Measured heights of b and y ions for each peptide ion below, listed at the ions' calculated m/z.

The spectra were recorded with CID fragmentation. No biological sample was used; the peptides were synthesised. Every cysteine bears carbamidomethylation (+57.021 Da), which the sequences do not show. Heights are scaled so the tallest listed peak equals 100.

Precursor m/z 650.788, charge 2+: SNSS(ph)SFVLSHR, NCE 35
202.082	9	b2
289.114	5	b3
312.178	19	y2
379.719	3	y6^2
399.210	96	y3
423.235	2	y7^2
456.113	3	b4
506.734	10	y8^2
512.294	100	y4
543.145	4	b5
550.250	22	y9^2
563.732	11	b10^2
607.272	14	y10^2
611.362	54	y5
690.213	3	b6
758.431	26	y6
789.281	4	b7
845.463	32	y7
902.366	7	b8
1012.461	7	y8
1099.493	4	y9
1126.456	5	b10

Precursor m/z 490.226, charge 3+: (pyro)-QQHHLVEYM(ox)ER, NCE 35
175.119	5	y1
226.102	1	y3^2
240.098	3	b2
257.611	5	b4^2
304.162	12	y2
307.634	11	y4^2
314.154	20	b5^2
363.688	57	b6^2
372.155	3	y5^2
377.157	13	b3
421.689	10	y6^2
428.209	63	b7^2
451.197	22	y3
478.231	9	y7^2
509.741	9	b8^2
514.216	40	b4
546.761	17	y8^2
583.258	11	b9^2
614.260	67	y4
615.290	42	y9^2
627.300	53	b5
647.780	5	b10^2
679.320	19	y10^2
726.368	24	b6
743.303	100	y5
842.371	11	y6
855.411	12	b7
955.455	2	y7
1018.474	1	b8

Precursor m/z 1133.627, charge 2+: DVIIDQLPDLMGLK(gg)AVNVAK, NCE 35
328.187	2	b3
431.261	4	y4
441.271	4	b4
530.330	2	y5
556.298	2	b5
572.829	1	y10^2
601.367	7	y6
684.356	11	b6
735.411	5	y13^2
791.953	3	y14^2
797.440	24	b7
843.505	11	y7
855.982	4	y15^2
868.966	2	b15^2
913.496	3	y16^2
956.589	3	y8
970.038	11	y17^2
1009.520	2	b9
1013.610	21	y9
1025.056	1	b18^2
1026.580	9	y18^2
1060.575	3	b19^2
1076.114	6	y19^2
1122.604	3	b10
1144.651	10	y10
1253.645	6	b11
1257.735	9	y11
1310.666	2	b12
1372.762	2	y12
1423.750	3	b13
1469.814	100	y13
1582.899	11	y14
1665.888	2	b14
1710.957	2	y15
1825.984	4	y16
1835.994	2	b16

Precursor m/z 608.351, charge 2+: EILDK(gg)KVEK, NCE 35
243.134	10	b2
276.155	11	y2
356.218	3	b3
357.195	2	b5^2
373.232	37	y5^2
375.224	16	y3
421.243	4	b6^2
430.745	22	y6^2
471.245	17	b4
487.287	100	y7^2
503.319	19	y4
535.298	3	b8^2
543.830	34	y8^2
713.383	4	b5
745.457	60	y5
841.478	4	b6
860.484	41	y6
940.546	10	b7
973.568	39	y7
1069.589	22	b8

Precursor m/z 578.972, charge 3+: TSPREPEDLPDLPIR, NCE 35
189.087	5	b2
355.713	74	y6^2
385.256	14	y3
399.193	3	b7^2
412.255	9	y7^2
456.707	8	b8^2
469.769	1	y8^2
498.340	16	y4
513.249	33	b9^2
561.775	7	b10^2
571.283	2	b5
613.367	13	y5
619.288	7	b11^2
675.830	8	b12^2
710.420	80	y6
724.357	7	b13^2
725.388	3	y12^2
773.915	100	y13^2
797.379	3	b7
817.431	2	y14^2
823.504	4	y7
912.406	6	b8
938.531	3	y8
1025.490	30	b9

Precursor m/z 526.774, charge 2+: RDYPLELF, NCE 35
166.086	27	y1
279.170	34	y2
323.171	1	b5^2
387.693	14	b6^2
408.213	6	y3
435.199	9	b3
444.235	99	b7^2
618.350	5	y5
645.336	11	b5
774.378	90	b6
887.462	100	b7

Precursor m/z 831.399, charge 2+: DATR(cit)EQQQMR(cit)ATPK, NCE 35
244.166	36	y2
288.119	8	b3
345.213	100	y3
415.686	1	b7^2
416.250	38	y4
445.204	10	b4
544.779	2	y9^2
573.336	50	y5
574.247	36	b5
609.301	3	y10^2
659.296	4	b11^2
687.843	53	y11^2
702.305	26	b6
704.376	48	y6
709.820	6	b12^2
738.367	75	y12^2
758.346	4	b13^2
773.886	5	y13^2
958.422	26	b8
960.493	56	y8
1088.552	61	y9
1089.463	64	b9
1217.594	62	y10
1246.548	30	b10
1317.585	71	b11
1374.679	2	y11
1418.633	82	b12

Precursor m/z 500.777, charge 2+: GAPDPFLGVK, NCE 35
436.747	100	y8^2
660.408	4	y6
854.441	1	b9
872.488	4	y8

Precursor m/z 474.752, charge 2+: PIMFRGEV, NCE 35
211.144	25	b2
342.185	5	b3
416.213	24	b7^2
426.226	3	y7^2
460.251	3	y4
607.320	21	y5
645.354	2	b5
738.360	100	y6
831.418	4	b7
851.444	9	y7

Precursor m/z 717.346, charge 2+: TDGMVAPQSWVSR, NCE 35
262.151	3	y2
274.103	5	b3
361.219	4	y3
405.144	7	b4
430.225	1	y7^2
504.212	20	b5
515.277	2	y9^2
547.299	6	y4
575.249	23	b6
609.308	8	y11^2
634.331	4	y5
762.389	1	y6
800.361	2	b8
859.442	100	y7
887.393	2	b9
930.479	86	y8
1029.548	27	y9
1073.472	3	b10
1172.541	4	b11
1217.609	1	y11
1259.573	1	b12